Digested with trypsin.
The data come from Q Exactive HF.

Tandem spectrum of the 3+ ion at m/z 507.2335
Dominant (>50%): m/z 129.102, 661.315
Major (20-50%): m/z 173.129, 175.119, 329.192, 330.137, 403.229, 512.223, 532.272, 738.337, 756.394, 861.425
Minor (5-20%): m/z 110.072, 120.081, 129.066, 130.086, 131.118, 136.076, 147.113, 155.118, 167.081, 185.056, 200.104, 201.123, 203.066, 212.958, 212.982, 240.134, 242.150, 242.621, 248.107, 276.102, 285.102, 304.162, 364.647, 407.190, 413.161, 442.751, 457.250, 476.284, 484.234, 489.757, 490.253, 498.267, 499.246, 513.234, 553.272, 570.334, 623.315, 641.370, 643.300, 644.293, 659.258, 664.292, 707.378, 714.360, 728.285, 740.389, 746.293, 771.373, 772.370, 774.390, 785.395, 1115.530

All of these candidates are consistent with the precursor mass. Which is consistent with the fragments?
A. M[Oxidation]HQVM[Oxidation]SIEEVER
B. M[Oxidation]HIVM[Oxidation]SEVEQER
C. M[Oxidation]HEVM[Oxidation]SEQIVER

M[Oxidation]HQVM[Oxidation]SIEEVER, candidate A. For the b and y ions, the match counts are 13 for A, 5 for B and 4 for C.

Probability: 0.99
Labelled peaks: imm. H (110.072); internal SI-CO (173.129); y(1) (175.119); internal SI (201.123); b(4)-NH3++ (248.107); b(2) (285.102); y(2) (304.162); b(5)++ (330.137); b(6)-H2O++ (364.647); y(3) (403.229); b(3) (413.161); a(4) (484.234); b(4) (512.223); y(4) (532.272); y(5)-H2O (643.300); y(5)-NH3 (644.293); b(5) (659.258); y(5) (661.315); b(11)-H2O++ (664.292); b(6)-H2O (728.285); b(6) (746.293); y(6)-H2O (756.394); y(6) (774.390); y(7) (861.425)